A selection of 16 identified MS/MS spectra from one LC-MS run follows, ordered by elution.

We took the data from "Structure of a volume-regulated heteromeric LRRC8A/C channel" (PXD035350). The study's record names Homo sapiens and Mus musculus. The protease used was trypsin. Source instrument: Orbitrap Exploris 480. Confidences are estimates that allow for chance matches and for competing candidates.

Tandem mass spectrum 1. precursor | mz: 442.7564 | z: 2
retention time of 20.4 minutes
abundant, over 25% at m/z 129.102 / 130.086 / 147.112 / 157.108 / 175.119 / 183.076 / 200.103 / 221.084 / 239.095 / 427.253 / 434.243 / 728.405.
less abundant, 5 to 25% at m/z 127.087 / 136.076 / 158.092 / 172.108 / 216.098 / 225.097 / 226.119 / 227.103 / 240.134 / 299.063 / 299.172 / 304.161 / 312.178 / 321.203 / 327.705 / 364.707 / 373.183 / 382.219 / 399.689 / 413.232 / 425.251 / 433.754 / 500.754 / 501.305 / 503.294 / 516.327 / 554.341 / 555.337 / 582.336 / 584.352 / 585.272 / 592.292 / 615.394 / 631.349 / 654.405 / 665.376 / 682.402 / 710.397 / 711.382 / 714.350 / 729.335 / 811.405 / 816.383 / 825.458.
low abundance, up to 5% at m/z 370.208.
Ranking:
1) RPQLSQR | 95%
Theoretical neutral mass: 883.4988 Da
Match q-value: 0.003
Observed mass: 883.498 Da
Peak annotations: 157.11 y1-H2O, 158.09 y1-NH3, 175.12 y1, 364.71 y6^2, 373.18 y3-NH3, 382.22 b3, 433.75 prec-H2O^2, 434.24 prec-NH3^2, 503.29 y4, 554.34 a5, 582.34 b5, 631.35 y5, 682.40 a6, 710.40 b6, 711.38 y6-NH3, 728.41 y6

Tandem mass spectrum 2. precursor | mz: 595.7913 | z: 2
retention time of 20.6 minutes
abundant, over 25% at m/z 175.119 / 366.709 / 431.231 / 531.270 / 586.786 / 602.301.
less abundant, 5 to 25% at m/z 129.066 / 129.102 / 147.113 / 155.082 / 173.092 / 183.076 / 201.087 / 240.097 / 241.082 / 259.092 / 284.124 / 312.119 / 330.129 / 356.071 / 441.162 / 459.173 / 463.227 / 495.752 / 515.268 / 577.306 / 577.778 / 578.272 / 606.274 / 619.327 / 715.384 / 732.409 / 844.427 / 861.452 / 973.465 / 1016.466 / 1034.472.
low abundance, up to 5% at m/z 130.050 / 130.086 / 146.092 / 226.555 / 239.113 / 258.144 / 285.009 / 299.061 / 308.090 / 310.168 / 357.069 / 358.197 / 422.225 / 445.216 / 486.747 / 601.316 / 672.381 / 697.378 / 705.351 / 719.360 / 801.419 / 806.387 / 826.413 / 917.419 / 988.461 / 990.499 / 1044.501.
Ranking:
1) EAEEISSNRR | 99%
Theoretical neutral mass: 1189.5687 Da
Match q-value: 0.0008
Protein match: Conserved oligomeric Golgi complex subunit 8 (COG8, Q96MW5)
Residues: 131-140
Observed mass: 1189.568 Da
Peak annotations: 173.09 a2, 175.12 y1, 183.08 b2-H2O, 201.09 b2, 241.08 internal-EE-H2O, 259.09 internal-EE, 310.17 y5^2, 312.12 b3-H2O, 330.13 b3, 358.20 y6-NH3^2, 366.71 y6^2, 422.23 y7-H2O^2, 431.23 y7^2, 441.16 b4-H2O, 445.22 internal-SSNR, 459.17 b4, 486.75 y8-H2O^2, 495.75 y8^2, 515.27 y4-NH3, 531.27 y9^2, 586.79 prec-H2O^2, 601.32 y5-H2O, 602.30 y5-NH3, 619.33 y5, 715.38 y6-NH3, 732.41 y6, 844.43 y7-NH3, 861.45 y7, 973.47 y8-NH3, 990.50 y8, 1016.47 b9, 1044.50 y9-NH3

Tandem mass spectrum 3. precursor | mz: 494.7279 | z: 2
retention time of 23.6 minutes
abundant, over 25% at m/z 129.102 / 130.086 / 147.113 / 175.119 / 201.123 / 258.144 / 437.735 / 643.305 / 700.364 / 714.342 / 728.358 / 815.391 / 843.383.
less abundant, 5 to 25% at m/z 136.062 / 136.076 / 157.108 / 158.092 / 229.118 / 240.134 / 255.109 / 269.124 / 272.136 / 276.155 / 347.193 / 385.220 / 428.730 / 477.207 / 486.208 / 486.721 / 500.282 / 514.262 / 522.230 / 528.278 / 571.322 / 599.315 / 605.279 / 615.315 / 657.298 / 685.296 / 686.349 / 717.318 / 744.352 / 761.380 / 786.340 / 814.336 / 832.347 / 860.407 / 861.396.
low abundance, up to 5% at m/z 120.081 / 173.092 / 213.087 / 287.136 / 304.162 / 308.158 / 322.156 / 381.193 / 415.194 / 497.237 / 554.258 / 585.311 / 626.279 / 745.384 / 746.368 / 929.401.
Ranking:
1) RDYSYER | 90%
Theoretical neutral mass: 987.4410 Da
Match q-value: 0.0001
Observed mass: 987.441 Da
Peak annotations: 136.08 imm Y, 157.11 y1-H2O, 158.09 y1-NH3, 175.12 y1, 255.11 b2-NH3, 272.14 b2, 287.14 y2-NH3, 304.16 y2, 522.23 b4, 554.26 y4, 657.30 a5, 685.30 b5, 717.32 y5, 786.34 a6, 814.34 b6, 832.35 y6

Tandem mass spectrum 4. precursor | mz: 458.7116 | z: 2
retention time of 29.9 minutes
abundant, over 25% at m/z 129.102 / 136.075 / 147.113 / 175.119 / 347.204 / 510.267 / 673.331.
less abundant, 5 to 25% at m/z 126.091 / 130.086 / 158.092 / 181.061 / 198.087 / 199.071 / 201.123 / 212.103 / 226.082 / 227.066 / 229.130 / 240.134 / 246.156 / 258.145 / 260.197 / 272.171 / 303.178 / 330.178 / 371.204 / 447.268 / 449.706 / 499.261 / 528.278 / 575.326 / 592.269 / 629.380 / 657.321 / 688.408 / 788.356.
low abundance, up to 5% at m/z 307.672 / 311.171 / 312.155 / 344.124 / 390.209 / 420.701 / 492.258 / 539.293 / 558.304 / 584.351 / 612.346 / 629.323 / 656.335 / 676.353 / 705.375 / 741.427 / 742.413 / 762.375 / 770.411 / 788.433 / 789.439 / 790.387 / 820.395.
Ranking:
1) QDYYTAR | 99%
Theoretical neutral mass: 915.4086 Da
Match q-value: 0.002
Observed mass: 915.409 Da
Peak annotations: 136.08 imm Y, 158.09 y1-NH3, 175.12 y1, 226.08 b2-H2O, 227.07 b2-NH3, 229.13 y2-NH3, 246.16 y2, 330.18 y3-NH3, 347.20 y3, 449.71 prec-H2O^2, 492.26 y4-H2O, 510.27 y4, 673.33 y5, 788.36 y6

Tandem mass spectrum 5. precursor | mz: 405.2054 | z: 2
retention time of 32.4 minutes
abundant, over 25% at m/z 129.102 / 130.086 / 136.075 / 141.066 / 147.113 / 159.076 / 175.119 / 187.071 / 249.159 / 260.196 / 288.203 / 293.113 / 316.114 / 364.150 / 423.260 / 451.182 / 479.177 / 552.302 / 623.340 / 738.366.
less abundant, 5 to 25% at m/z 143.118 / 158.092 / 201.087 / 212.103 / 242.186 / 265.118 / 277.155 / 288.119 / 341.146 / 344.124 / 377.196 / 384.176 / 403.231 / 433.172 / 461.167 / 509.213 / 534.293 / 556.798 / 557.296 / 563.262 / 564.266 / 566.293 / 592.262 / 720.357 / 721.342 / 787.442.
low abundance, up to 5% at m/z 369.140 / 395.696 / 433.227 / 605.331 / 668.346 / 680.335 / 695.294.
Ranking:
1) ADALYEK | 90%
Theoretical neutral mass: 808.3967 Da
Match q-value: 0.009
Protein match: Nitric oxide-associated protein 1 (Noa1, Q9JJG9)
Residues: 575-581
Observed mass: 808.396 Da
Peak annotations: 129.10 y1-H2O, 130.09 y1-NH3, 136.08 imm Y, 147.11 y1, 159.08 a2, 187.07 b2, 249.16 internal-LY-CO, 265.12 internal-YE-CO, 277.16 internal-LY, 293.11 internal-YE, 534.29 y4-H2O, 552.30 y4, 605.33 y5-H2O, 623.34 y5, 720.36 y6-H2O, 721.34 y6-NH3, 738.37 y6

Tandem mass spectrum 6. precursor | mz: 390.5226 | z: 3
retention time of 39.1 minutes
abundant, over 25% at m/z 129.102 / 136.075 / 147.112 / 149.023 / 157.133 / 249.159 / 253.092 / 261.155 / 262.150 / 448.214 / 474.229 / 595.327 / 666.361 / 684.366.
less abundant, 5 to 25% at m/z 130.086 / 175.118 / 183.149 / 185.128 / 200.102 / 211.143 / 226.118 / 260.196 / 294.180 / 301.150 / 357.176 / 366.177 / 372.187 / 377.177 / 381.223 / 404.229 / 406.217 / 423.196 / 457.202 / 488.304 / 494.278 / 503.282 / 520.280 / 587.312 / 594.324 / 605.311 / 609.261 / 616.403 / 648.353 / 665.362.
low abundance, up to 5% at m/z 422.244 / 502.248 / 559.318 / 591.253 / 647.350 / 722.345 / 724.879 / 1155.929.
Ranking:
1) DHLGEGLADSR | 99%
Theoretical neutral mass: 1168.5473 Da
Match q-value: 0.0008
Protein match: Kinesin-like protein KIF7 (KIF7, Q2M1P5)
Residues: 1173-1183
Observed mass: 1168.546 Da
Peak annotations: 175.12 y1, 253.09 b2, 262.15 y2, 301.15 y6-NH3^2, 357.18 internal-LGEG, 366.18 b3, 377.18 y3, 423.20 b4, 448.21 y4, 591.25 b6-H2O, 609.26 b6, 722.35 b7

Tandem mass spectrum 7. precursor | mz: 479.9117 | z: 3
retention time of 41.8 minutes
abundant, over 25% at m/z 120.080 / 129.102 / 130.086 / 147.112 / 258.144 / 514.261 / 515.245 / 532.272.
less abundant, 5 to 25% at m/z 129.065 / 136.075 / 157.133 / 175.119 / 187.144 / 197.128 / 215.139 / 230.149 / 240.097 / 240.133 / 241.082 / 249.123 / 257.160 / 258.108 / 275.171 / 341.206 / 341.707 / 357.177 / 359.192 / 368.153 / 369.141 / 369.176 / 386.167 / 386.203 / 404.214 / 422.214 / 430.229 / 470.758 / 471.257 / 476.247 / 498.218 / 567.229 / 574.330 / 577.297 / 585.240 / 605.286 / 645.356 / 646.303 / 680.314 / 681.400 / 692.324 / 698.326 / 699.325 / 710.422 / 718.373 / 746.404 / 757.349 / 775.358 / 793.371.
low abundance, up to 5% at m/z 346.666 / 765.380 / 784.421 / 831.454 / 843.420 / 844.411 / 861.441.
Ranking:
1) TKEAFDTIQEQK | 99%
Theoretical neutral mass: 1436.7147 Da
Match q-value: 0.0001
Observed mass: 1436.713 Da
Peak annotations: 120.08 imm F, 129.10 y1-H2O, 130.09 y1-NH3, 147.11 y1, 187.14 internal-TI-CO, 197.13 internal-TI-H2O, 215.14 internal-TI, 230.15 b2, 240.10 internal-QE-H2O, 257.16 y2-H2O, 258.11 internal-QE, 258.14 y2-NH3, 275.17 y2, 346.67 b6^2, 359.19 b3, 368.15 internal-QEQ-H2O, 386.17 internal-QEQ, 386.20 y3-H2O, 404.21 y3, 422.21 y7-H2O^2, 430.23 b4, 476.25 internal-KEAF, 514.26 y4-H2O, 515.25 y4-NH3, 532.27 y4, 577.30 b5, 645.36 y5, 692.32 b6, 746.40 y6, 765.38 a7, 775.36 b7-H2O, 793.37 b7, 843.42 y7-H2O, 844.41 y7-NH3

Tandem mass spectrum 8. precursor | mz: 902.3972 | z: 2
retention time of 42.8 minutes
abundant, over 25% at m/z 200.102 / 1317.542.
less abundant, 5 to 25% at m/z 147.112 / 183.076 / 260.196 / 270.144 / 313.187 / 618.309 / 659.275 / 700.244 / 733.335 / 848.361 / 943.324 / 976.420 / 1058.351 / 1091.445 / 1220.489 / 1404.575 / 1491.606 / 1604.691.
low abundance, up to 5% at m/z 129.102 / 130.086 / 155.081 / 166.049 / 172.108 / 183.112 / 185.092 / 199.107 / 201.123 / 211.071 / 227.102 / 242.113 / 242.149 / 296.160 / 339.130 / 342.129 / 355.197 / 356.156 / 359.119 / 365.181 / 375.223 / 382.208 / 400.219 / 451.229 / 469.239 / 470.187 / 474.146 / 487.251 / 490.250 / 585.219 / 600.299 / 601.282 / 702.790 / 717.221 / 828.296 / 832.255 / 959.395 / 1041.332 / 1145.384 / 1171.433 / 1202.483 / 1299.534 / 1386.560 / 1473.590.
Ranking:
1) AQLSSPEDQDDQDDIK | 99%
Theoretical neutral mass: 1802.7806 Da
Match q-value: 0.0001
Protein match: Telomerase-binding protein EST1A (SMG6, Q86US8)
Residues: 996-1011
Observed mass: 1802.780 Da
Peak annotations: 129.10 y1-H2O, 130.09 y1-NH3, 147.11 y1, 172.11 a2, 183.08 b2-NH3, 183.11 internal-LS-H2O, 185.09 internal-SP, 199.11 internal-PE-CO, 200.10 b2, 201.12 internal-LS, 227.10 internal-PE, 242.15 internal-QL, 260.20 y2, 296.16 b3-NH3, 313.19 b3, 342.13 internal-PED, 359.12 internal-DQD, 375.22 y3, 382.21 b4-H2O, 400.22 b4, 469.24 b5-H2O, 470.19 internal-PEDQ, 474.15 internal-DQDD, 487.25 b5, 490.25 y4, 585.22 internal-PEDQD, 600.30 y5-H2O, 601.28 y5-NH3, 618.31 y5, 659.28 y11^2, 700.24 internal-PEDQDD, 702.79 y12^2, 733.34 y6, 848.36 y7, 959.40 y8-NH3, 976.42 y8, 1091.45 y9, 1202.48 y10-H2O, 1220.49 y10, 1299.53 y11-H2O, 1317.54 y11, 1386.56 y12-H2O, 1404.58 y12, 1473.59 y13-H2O, 1491.61 y13, 1604.69 y14

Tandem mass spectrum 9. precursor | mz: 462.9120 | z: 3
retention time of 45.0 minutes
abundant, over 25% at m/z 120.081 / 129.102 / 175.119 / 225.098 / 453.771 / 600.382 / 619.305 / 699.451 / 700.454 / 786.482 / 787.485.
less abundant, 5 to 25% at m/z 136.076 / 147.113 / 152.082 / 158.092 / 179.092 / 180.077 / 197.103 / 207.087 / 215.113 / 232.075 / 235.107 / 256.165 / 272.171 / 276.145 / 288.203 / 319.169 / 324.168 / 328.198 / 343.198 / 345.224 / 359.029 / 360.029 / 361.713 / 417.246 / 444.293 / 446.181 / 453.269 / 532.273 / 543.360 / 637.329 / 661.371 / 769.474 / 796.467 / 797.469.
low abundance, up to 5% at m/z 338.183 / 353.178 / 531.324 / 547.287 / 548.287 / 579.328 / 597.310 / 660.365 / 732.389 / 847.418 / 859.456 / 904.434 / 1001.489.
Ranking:
1) EKKPGDLSDELR | 99%
Theoretical neutral mass: 1385.7151 Da
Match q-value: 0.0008
Observed mass: 1385.714 Da
Peak annotations: 158.09 y1-NH3, 175.12 y1, 288.20 y2, 319.17 b6-H2O^2, 417.25 y3, 532.27 y4, 619.31 y5, 637.33 b6-H2O, 732.39 y6, 847.42 y7, 904.43 y8, 1001.49 y9
Probable second peptide in the scan: HSVGVVIGR (2+), giving 225.10 b2, 324.17 b3, 345.22 y3, 444.29 y4, 543.36 y5, 579.33 b6, 600.38 y6, 699.45 y7, 786.48 y8

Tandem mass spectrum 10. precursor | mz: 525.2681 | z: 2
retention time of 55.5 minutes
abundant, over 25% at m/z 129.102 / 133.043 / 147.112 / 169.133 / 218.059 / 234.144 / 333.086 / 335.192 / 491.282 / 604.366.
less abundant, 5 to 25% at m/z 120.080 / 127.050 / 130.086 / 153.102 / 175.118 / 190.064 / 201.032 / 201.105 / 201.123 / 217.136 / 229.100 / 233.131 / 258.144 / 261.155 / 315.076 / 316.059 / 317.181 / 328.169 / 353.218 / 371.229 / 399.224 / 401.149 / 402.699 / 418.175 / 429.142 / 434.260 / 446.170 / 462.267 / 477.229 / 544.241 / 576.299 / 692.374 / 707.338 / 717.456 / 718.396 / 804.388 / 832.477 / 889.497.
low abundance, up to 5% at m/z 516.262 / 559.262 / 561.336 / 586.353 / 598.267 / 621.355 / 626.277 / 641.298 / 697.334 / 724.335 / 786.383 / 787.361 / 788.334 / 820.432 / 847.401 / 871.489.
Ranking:
1) C[Carbamidomethyl]GDILGVTSK | 99%
Theoretical neutral mass: 1048.5223 Da
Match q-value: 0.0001
Observed mass: 1048.522 Da
Peak annotations: 129.10 y1-H2O, 130.09 y1-NH3, 133.04 a1, 147.11 y1, 190.06 a2, 201.12 internal-VT, 218.06 b2, 234.14 y2, 258.14 internal-GVT, 315.08 b3-H2O, 317.18 y3-H2O, 333.09 b3, 335.19 y3, 371.23 internal-LGVT, 399.22 internal-GDIL, 418.18 a4, 434.26 y4, 446.17 b4, 491.28 y5, 516.26 prec-H2O^2, 586.35 y6-H2O, 598.27 b6-H2O, 604.37 y6, 697.33 b7-H2O, 717.46 y7, 832.48 y8, 871.49 y9-H2O, 889.50 y9

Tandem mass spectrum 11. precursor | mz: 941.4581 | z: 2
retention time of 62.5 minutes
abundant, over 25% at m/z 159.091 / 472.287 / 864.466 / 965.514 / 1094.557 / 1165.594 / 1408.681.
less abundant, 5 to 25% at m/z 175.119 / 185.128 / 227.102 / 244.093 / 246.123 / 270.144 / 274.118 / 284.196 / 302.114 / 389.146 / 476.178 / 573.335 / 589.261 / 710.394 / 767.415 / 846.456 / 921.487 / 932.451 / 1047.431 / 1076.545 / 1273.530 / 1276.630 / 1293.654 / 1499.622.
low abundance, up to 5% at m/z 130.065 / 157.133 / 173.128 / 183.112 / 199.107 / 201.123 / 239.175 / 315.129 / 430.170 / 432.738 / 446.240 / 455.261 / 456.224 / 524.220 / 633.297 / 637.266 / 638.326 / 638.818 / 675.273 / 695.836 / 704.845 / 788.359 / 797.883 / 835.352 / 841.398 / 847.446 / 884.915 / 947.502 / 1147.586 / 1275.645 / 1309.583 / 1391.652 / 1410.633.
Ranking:
1) LSSWDQAETPGHTPSLR | 99%
Theoretical neutral mass: 1880.9017 Da
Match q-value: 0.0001
Observed mass: 1880.902 Da
Peak annotations: 159.09 imm W, 173.13 a2, 175.12 y1, 183.11 b2-H2O, 199.11 internal-TP, 201.12 b2, 244.09 internal-DQ, 246.12 internal-SW-CO, 270.14 b3-H2O, 274.12 internal-SW, 302.11 internal-WD, 315.13 internal-DQA, 389.15 internal-SWD, 430.17 internal-WDQ, 432.74 y8^2, 455.26 y4-NH3, 456.22 b4-H2O, 472.29 y4, 476.18 internal-SSWD, 573.34 y5, 589.26 b5, 638.33 y12-H2O^2, 638.82 y12-NH3^2, 695.84 y13-H2O^2, 704.85 y13^2, 710.39 y6, 767.42 y7, 788.36 b7, 797.88 y14^2, 841.40 y15^2, 846.46 y8-H2O, 847.45 y8-NH3, 864.47 y8, 884.92 y16^2, 932.45 prec-H2O^2, 947.50 y9-H2O, 965.51 y9, 1076.55 y10-H2O, 1094.56 y10, 1147.59 y11-H2O, 1165.59 y11, 1275.65 y12-H2O, 1276.63 y12-NH3, 1293.65 y12, 1309.58 b12, 1391.65 y13-NH3, 1408.68 y13, 1410.63 b13
Probable second peptide in the scan: ALVVPEPEPDSDSNQER (2+), giving 185.13 b2, 284.20 b3, 633.30 y5, 835.35 y7, 1047.43 y9, 1273.53 y11, 1499.62 y13

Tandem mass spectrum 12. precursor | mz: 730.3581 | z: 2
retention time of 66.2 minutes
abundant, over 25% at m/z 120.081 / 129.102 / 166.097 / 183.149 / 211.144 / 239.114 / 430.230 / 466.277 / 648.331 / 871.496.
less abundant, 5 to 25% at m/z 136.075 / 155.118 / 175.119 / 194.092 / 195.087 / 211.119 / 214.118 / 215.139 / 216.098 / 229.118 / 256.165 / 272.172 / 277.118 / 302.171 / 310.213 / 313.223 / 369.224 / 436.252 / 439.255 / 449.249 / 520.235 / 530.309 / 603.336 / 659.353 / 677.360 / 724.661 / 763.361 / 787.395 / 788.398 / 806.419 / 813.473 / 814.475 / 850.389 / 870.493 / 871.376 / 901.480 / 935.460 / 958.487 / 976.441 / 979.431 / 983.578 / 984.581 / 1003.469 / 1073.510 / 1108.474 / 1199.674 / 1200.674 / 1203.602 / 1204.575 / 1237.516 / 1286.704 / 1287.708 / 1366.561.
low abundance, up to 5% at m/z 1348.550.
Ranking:
1) AALMDASQLEPGEK | 90%
Theoretical neutral mass: 1458.7024 Da
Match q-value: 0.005
Protein match: BLOC-2 complex member HPS3 (HPS3, Q969F9)
Residues: 531-544
Observed mass: 1458.702 Da
Peak annotations: 129.10 y1-H2O, 256.17 b3, 430.23 y4, 958.49 y9, 1073.51 y10
Probable second peptide in the scan: HTPLVEFEEEESDKRESE (3+), giving 239.11 b2, 449.25 b4, 520.24 y4, 648.33 y5, 677.36 b6, 763.36 y6, 850.39 y7, 979.43 y8, 1108.47 y9, 1237.52 y10, 1366.56 y11

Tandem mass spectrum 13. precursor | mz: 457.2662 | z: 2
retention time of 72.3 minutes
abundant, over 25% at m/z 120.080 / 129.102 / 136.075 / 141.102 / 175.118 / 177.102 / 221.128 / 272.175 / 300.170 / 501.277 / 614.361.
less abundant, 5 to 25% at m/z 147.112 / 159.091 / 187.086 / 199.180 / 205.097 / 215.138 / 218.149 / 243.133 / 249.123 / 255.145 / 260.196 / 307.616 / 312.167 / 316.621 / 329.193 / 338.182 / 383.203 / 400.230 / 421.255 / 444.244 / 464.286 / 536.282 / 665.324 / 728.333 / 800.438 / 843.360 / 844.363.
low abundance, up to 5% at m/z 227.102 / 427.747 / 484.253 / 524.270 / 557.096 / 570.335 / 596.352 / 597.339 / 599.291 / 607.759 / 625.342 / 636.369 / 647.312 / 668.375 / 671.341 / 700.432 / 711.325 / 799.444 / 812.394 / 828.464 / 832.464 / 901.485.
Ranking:
1) LWITAGPR | 99%
Theoretical neutral mass: 912.5181 Da
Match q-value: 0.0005
Observed mass: 912.518 Da
Peak annotations: 159.09 imm W, 175.12 y1, 215.14 internal-IT, 255.15 y2-NH3, 300.17 b2, 312.17 y3-NH3, 329.19 y3, 383.20 y4-NH3, 400.23 y4, 484.25 y5-NH3, 501.28 y5, 596.35 y6-H2O, 597.34 y6-NH3, 614.36 y6, 800.44 y7

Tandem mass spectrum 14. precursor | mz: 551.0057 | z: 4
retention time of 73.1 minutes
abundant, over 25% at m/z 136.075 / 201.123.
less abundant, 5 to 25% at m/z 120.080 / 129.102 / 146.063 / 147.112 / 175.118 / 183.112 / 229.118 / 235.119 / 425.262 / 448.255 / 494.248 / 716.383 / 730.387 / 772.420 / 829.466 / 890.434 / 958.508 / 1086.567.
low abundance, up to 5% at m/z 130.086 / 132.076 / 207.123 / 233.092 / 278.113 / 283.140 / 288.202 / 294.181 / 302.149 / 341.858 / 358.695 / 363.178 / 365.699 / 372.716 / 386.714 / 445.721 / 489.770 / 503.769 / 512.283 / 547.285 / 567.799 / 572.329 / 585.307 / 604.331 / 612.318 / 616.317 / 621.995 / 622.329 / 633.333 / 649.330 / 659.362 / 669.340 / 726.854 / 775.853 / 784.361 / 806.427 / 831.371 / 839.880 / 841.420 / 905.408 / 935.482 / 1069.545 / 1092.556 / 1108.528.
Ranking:
1) DLYNQDDNHQELGSFHIR | 99%
Theoretical neutral mass: 2199.9934 Da
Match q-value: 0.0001
Observed mass: 2199.994 Da
Peak annotations: 120.08 imm F, 136.08 imm Y, 175.12 y1, 201.12 a2, 229.12 b2, 278.11 internal-YN, 288.20 y2, 358.70 y6^2, 425.26 y3, 572.33 y4, 612.32 y10^2, 659.36 y5, 669.34 y11^2, 716.38 y6, 726.85 y12^2, 775.85 y13-NH3^2, 784.36 y13^2, 829.47 y7, 839.88 y14-NH3^2, 905.41 y15^2, 958.51 y8, 1069.55 y9-NH3, 1086.57 y9

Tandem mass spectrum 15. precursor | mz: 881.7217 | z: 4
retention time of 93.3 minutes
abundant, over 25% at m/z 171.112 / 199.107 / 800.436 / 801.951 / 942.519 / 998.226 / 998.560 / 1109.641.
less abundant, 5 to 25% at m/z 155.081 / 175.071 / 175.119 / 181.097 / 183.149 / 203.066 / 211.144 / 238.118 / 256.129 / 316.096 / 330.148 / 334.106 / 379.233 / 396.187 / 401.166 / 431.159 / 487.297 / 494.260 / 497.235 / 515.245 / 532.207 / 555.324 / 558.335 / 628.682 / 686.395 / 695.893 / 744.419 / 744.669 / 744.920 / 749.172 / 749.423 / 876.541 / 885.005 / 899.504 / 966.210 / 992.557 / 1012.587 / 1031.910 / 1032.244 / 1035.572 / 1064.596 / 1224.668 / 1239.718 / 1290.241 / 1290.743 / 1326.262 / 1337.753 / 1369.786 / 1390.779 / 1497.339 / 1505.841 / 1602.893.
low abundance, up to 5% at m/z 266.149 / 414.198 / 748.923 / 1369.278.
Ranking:
1) SDMPTPGTSATPGLRPGLGKPPAIDPLVNQAAAGLR | 99%
Theoretical neutral mass: 3522.8617 Da
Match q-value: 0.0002
Protein match: Transducin-like enhancer protein 1 (TLE1, Q04724)
Residues: 324-359
Observed mass: 3522.858 Da
Peak annotations: 155.08 internal-PG, 171.11 internal-GL, 175.07 a2, 175.12 y1, 181.10 internal-PT-H2O, 183.15 internal-PL-CO, 199.11 internal-PT, 203.07 b2, 211.14 internal-PL, 238.12 internal-TPG-H2O, 256.13 internal-TPG, 266.15 internal-PPA, 316.10 b3-H2O, 330.15 internal-MPT, 334.11 b3, 379.23 internal-PPAI, 414.20 internal-PGTSA, 431.16 b4, 487.30 y5, 494.26 internal-PPAID, 515.25 internal-PGTSAT, 532.21 b5, 555.32 y11^2, 558.34 y6, 686.40 y7, 695.89 y14-H2O^2, 744.42 y15-H2O^2, 744.92 y15-H2O^2+i, 800.44 y8, 801.95 y16^2, 899.50 y9, 998.23 y31^3, 998.56 y31^3+i, 1012.59 y10, 1031.91 y32^3, 1032.24 y32^3+i, 1109.64 y11, 1224.67 y12, 1239.72 y25^2, 1290.24 y26^2, 1290.74 y26^2+i, 1337.75 y13, 1369.28 y28^2, 1369.79 y28^2+i, 1390.78 y14-H2O, 1505.84 y15, 1602.89 y16

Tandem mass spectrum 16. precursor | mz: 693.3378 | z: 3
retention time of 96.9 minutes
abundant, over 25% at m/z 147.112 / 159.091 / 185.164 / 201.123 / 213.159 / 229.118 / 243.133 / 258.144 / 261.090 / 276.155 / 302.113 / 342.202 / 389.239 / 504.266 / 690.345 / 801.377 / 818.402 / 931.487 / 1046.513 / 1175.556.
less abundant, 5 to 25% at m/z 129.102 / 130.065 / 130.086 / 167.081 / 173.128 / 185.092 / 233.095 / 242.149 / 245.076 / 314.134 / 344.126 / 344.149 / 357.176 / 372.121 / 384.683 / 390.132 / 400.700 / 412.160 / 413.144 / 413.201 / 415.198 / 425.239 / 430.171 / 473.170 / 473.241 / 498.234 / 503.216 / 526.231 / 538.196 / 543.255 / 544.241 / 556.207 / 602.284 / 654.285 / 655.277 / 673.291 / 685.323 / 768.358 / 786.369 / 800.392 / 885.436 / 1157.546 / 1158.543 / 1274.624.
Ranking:
1) VLEMETTVEDLQWDIEK | 99%
Theoretical neutral mass: 2076.9925 Da
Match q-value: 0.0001
Observed mass: 2076.992 Da
Peak annotations: 129.10 y1-H2O, 130.09 y1-NH3, 147.11 y1, 159.09 imm W, 173.13 internal-TV-CO, 185.16 a2, 201.12 internal-TV, 213.16 b2, 229.12 internal-VE, 233.10 internal-EM-CO, 242.15 internal-LQ, 243.13 internal-LE, 245.08 internal-ED, 258.14 y2-H2O, 261.09 internal-EM, 276.16 y2, 302.11 internal-WD, 342.20 b3, 357.18 internal-DLQ, 372.12 internal-EME-H2O, 389.24 y3, 390.13 internal-EME, 400.70 y6-H2O^2, 415.20 internal-WDI, 430.17 internal-QWD, 473.24 b4, 503.22 internal-LEME, 504.27 y4, 543.26 internal-DLQW, 544.24 internal-WDIE, 602.28 b5, 685.32 b6-H2O, 690.35 y5, 786.37 b7-H2O, 800.39 y6-H2O, 801.38 y6-NH3, 818.40 y6, 885.44 b8-H2O, 931.49 y7, 1046.51 y8, 1157.55 y9-H2O, 1158.54 y9-H2O+i, 1175.56 y9, 1274.62 y10